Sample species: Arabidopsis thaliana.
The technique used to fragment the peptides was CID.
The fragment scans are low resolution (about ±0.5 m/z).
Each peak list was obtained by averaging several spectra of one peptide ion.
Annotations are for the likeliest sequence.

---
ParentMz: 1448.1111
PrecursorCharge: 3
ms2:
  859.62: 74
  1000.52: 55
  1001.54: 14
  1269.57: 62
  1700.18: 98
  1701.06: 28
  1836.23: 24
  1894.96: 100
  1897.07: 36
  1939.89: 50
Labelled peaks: y14 = 1894.96 | y24^3 = 1000.52 | b6 = 859.62
Best match: (+304.21)-VASIALSPNVSAQIFMGLMVNPPK(+304.21)PGDISYDQFAR - 60%; else other - 40%